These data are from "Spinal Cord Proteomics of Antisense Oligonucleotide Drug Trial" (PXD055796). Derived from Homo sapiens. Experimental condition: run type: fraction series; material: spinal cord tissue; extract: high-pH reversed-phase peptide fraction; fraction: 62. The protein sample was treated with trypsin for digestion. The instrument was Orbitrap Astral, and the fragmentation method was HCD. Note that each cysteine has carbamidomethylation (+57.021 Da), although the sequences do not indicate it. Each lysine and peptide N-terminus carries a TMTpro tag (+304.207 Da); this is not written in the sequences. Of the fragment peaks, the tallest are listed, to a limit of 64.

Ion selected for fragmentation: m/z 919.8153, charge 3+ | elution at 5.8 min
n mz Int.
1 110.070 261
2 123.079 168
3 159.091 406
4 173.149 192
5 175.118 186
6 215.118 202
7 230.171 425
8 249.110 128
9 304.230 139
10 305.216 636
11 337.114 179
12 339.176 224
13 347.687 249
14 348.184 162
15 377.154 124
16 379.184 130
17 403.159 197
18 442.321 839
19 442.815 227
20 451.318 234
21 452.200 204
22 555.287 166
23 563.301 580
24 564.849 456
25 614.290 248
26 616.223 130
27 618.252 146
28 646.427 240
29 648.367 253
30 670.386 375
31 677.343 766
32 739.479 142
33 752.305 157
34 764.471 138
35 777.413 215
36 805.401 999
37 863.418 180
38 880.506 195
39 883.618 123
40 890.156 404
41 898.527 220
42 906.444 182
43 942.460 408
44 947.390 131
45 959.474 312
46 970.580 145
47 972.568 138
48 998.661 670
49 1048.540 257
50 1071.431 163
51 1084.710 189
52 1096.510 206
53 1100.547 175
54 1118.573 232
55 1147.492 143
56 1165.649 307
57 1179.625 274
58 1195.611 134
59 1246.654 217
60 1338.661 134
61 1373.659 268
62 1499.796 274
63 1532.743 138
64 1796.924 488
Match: EENQPGWLCPDEDKK
Posterior probability: 99%
Could also be: none close
Modifications: only the fixed ones; Molecular formula: C102[13C]21H192N24[15N]6O38S; Precursor mass error: -0.7 ppm; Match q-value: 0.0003; Protein match: Rho guanine nucleotide exchange factor 10-like protein (ARHGEF10L, Q9HCE6); Taxon: Homo sapiens; Measured neutral mass: 2756.424 Da; Order taken from the database: E1-E2, P5-G6, W7-L8, P10-E12
Identified fragments: {"b(4)": 805.40, "y(2)^2+": 442.32, "b(3)": 677.34, "y(3)": 998.66, "cleaved tag": 305.22, "b(2)": 563.30, "b(6)-17": 942.46, "immonium W": 159.09, "y(6)^2+": 670.39, "b(6)": 959.47, "y(7)": 1499.80, "y(1)": 451.32, "y(2)": 883.62}